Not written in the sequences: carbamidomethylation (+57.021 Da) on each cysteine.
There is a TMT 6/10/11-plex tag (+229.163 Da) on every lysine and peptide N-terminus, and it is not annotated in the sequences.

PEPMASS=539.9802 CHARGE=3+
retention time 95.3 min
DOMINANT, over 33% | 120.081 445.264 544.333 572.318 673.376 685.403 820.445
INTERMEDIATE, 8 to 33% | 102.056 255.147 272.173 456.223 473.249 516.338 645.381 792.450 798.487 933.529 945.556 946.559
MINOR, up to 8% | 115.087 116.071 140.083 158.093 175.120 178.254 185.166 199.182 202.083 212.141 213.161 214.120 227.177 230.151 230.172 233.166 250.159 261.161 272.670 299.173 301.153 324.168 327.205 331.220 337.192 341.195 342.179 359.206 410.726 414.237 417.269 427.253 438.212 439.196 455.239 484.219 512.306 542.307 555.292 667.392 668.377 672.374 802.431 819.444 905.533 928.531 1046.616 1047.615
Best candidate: TNVEFIIVNSPR (confidence 99%)
Modifications: only the fixed ones
Molecular formula: C70[13C]4H121N18[15N]O21
Monoisotopic mass: 1616.9089 Da
Share of listed intensity explained: 96%
Cleavages seen: 11 of 11
Species: Desulfitobacterium hafniense
Explained peaks: immonium E = 102.056, immonium F = 120.081, y1-NH3 = 158.093, y1 = 175.120, int(IV-CO) = 185.166, int(II-CO) = 199.182, int(NS) = 202.083, int(IV) = 213.161, int(NV) = 214.120, int(II) = 227.177, intact tag = 230.172, int(FI-CO) = 233.166, y2-NH3 = 255.147, int(FI) = 261.161, y2 = 272.173, int(VNS) = 301.153, int(IVN) = 327.205, b1 = 331.220, y3-H2O = 341.195, y3-NH3 = 342.179, y3 = 359.206, int(IVNS) = 414.237, a2 = 417.269, b2-H2O = 427.253, b2 = 445.264, y4-H2O = 455.239, y4-NH3 = 456.223, y4 = 473.249, a3 = 516.338, b3 = 544.333, y5-NH3 = 555.292, y5 = 572.318, a4 = 645.381, y6-H2O = 667.392, y6-NH3 = 668.377, b4 = 673.376, y6 = 685.403, a5 = 792.450, y7 = 798.487, b5-H2O = 802.431, b5 = 820.445, a6 = 905.533, y8-NH3 = 928.531, b6 = 933.529, y8 = 945.556, y8 13C = 946.559, b7 = 1046.616, b7 13C = 1047.615

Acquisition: The specimen is from Desulfitobacterium hafniense DCB-2. Experimental condition: strain: DCB-2; material: cells; extract: OFF-Gel peptide fraction; fraction: 08. For digestion, trypsin was used. Precursors were fragmented using HCD; instrument: Orbitrap Fusion Lumos.